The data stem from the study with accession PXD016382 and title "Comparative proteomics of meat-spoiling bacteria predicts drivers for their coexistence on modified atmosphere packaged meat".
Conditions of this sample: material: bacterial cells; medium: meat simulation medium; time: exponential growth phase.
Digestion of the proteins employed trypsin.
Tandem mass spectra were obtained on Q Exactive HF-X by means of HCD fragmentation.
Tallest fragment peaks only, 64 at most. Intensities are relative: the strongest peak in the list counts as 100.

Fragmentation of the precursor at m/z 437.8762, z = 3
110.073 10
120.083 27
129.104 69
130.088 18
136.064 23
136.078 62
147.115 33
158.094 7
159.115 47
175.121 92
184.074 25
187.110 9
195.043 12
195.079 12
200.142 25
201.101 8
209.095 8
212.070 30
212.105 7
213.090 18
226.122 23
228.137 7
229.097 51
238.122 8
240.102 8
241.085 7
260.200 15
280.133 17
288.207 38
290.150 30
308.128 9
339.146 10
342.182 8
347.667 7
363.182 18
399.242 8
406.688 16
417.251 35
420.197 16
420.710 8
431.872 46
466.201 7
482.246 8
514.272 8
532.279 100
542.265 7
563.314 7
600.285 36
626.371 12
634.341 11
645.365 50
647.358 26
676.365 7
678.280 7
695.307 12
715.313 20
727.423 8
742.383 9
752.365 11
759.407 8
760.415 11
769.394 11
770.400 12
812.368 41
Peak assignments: 175.121 y1 | 290.150 y2 | 600.285 y4 | 715.313 y5 | 812.368 y6 | 406.688 y6++ | 158.094 y1-NH3 | 420.197 y3-NH3 | 240.102 b2-H2O | 241.085 b2-NH3 | 482.246 b4-H2O | 695.307 b6-NH3 | 347.667 b6-H2O++ | 431.872 precursor-H2O+++ | 120.083 immonium F | 136.078 immonium Y
Best hit: QENKPDYFDR
How sure: confident, 99%
PTMs: none; Explained intensity: 32%; Bonds covered: 5 of 9; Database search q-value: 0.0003; Protein's organism: Carnobacterium maltaromaticum; Neutral mass: 1310.607 Da; Order not shown by the fragments: Q1-K4, Y7-F8